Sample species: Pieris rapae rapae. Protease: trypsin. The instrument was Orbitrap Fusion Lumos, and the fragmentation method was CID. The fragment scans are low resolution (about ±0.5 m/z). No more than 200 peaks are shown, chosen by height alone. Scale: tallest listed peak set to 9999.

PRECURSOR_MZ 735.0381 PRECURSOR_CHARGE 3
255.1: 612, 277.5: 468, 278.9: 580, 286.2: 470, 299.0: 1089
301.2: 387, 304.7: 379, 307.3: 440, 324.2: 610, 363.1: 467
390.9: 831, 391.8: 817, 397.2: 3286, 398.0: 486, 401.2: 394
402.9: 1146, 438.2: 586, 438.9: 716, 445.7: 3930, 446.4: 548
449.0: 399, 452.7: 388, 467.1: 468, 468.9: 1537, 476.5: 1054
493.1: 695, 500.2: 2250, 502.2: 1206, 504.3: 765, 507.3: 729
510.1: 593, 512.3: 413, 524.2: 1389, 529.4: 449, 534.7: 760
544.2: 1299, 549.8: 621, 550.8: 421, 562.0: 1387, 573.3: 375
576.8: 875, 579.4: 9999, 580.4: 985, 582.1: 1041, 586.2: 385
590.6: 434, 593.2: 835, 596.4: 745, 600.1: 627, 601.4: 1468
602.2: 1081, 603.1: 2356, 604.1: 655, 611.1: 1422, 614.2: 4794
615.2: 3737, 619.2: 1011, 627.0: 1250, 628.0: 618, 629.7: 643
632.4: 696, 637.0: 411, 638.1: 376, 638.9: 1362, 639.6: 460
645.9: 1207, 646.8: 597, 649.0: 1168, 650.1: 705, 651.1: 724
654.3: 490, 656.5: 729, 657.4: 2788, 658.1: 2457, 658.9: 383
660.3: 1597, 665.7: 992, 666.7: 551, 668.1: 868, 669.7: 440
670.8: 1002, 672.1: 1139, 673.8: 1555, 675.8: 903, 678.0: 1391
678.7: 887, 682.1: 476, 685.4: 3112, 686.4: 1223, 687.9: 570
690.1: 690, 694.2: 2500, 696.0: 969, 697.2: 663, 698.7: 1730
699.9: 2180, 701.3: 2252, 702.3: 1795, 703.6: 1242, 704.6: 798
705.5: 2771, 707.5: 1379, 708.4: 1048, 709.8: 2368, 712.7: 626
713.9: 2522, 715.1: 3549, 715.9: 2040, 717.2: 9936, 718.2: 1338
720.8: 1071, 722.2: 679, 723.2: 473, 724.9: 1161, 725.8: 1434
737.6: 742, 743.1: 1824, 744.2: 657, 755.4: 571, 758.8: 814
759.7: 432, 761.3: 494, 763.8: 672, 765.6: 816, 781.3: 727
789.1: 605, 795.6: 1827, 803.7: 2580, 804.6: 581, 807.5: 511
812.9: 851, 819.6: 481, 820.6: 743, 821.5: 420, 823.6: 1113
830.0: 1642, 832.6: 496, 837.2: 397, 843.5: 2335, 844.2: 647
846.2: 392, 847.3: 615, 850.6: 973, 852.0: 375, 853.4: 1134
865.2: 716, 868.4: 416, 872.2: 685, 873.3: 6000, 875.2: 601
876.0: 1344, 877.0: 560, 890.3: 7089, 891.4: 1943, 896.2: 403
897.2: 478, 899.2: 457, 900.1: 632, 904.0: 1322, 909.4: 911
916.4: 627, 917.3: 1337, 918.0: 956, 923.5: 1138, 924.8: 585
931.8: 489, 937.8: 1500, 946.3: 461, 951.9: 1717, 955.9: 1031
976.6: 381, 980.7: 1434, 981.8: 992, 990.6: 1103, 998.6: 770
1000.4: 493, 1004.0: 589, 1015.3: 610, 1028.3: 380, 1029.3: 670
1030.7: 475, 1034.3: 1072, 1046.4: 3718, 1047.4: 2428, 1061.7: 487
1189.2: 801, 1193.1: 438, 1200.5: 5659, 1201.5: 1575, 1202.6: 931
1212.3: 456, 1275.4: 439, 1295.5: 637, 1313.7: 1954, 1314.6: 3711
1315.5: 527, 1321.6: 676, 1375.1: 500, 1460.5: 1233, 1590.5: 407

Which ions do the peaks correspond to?
b4 397.2; b4 isotope 398.0; y7^2+ 445.7; y4 500.2; y8^2+ 502.2; y10^2+ 579.4; y5 614.2; b14^2+ 657.4; y12^2+ 701.3; b17-H2O^2+ 843.5; y7-NH3 873.3; y7 890.3; y7 isotope 891.4; y17^2+ 904.0; b10 917.3; b11 1046.4; b11 isotope 1047.4; b13 1200.5; b13 isotope 1201.5; b14 1313.7

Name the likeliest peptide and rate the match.
IGIIGGSGFDEPGLFENPVER
ID confidence: 99%
Alternative assignments: none in contention

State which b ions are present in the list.
b4, b10, b11, b13 and b14.

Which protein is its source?
S-methyl-5'-thioadenosine phosphorylase (PIBRA_LOCUS6507, A0A9P0TCU8, Pieris brassicae), residues 205 to 225; the same sequence is also encoded elsewhere (other genes: 2).